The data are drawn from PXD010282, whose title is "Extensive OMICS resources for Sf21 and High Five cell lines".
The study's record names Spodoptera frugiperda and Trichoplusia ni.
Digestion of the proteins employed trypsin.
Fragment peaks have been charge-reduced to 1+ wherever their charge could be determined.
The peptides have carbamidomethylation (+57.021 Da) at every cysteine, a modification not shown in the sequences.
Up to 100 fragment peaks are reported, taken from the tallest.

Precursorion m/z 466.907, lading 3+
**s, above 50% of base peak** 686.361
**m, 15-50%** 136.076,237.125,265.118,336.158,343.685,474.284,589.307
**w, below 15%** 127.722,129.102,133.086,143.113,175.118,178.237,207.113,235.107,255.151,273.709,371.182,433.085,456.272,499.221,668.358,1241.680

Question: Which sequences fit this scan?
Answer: TYAYLTPDLWR
Estimated confidence: confident, 99%
Runners-up: nothing close

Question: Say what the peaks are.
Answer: Imm-Y (136.076); y1 (175.118); int(YA-28) (207.113); int(YA) (235.107); a2 (237.125); b2 (265.118); b3 (336.158); y5(2+) (343.685); y3-18 (456.272); y3 (474.284); b4 (499.221); y4 (589.307); y5-18 (668.358); y5 (686.361)

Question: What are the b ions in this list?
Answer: b2, b3 and b4.